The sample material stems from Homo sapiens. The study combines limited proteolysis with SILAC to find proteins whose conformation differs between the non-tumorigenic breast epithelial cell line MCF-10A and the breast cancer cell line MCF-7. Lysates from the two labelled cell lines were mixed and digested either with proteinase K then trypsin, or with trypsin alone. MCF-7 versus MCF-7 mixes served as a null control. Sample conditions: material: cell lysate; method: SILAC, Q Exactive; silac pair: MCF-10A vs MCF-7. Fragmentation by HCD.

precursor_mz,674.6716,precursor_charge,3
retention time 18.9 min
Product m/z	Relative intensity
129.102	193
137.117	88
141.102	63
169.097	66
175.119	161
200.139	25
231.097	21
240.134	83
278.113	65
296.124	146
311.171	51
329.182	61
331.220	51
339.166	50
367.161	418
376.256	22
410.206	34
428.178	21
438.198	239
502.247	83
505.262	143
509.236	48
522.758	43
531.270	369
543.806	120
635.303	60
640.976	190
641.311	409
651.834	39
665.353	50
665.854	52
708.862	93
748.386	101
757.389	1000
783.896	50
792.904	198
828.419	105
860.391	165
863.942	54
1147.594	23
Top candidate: (pyro)-QSPAAAPGGTDEKPSGKERR
How sure: highly likely
Elemental formula: C83H136N28O31 | Share of listed intensity explained: 61% | Bond coverage: 8 of 19 | Taxon: Homo sapiens | Residues the ladder does not order: Q1-P3, G8-D11, E12-E18
Annotated peaks: 141.102 int. PA-CO, 169.097 int. PA, 175.119 y1, 240.134 int. PAA, 278.113 b3-H2O, 296.124 b3, 311.171 int. PAAA, 331.220 y2, 339.166 a4, 367.161 b4, 410.206 a5, 428.178 int. PGGTD, 438.198 b5, 509.236 b6, 543.806 y9^2, 708.862 y13^2, 748.386 y14-H2O^2, 757.389 y14^2, 783.896 y15-H2O^2, 792.904 y15^2, 828.419 y16^2, 863.942 y17^2